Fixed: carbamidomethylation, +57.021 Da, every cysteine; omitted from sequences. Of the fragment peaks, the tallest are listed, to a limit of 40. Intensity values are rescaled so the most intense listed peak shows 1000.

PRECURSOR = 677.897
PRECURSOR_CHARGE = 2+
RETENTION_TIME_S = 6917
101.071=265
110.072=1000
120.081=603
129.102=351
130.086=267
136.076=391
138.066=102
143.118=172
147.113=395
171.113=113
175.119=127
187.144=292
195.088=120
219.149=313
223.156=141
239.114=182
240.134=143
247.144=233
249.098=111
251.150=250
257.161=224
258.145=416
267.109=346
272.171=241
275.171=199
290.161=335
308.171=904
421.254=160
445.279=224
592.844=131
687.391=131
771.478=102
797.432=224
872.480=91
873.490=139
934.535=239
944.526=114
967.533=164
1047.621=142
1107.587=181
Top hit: GLHLYNVLGIQK (high, 99%)
Modifications: none
Calculated mass: 1353.7769 Da
Bond coverage: 9 of 11
Residues whose order the peaks leave open: G1-L2, N6-V7
What each peak is:
ion	m/z
y1	147.113
y2	275.171
y4	445.279
y7	771.478
y8	934.535
y9	1047.621
y10++	592.844
b2	171.113
b3	308.171
b4	421.254
b7	797.432
b9	967.533
y1-H2O	129.102
y1-NH3	130.086
y2-H2O	257.161
y2-NH3	258.145
b3-H2O	290.161
a2	143.118
int(LH-CO)	223.156
int(LH)	251.150
Q immonium	101.071
H immonium	110.072
Y immonium	136.076

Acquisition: The study's record names Caenorhabditis elegans and Homo sapiens. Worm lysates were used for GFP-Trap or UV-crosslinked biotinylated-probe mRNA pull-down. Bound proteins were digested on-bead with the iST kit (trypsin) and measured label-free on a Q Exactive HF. Protease used: trypsin. Acquired on Q Exactive HF with HCD.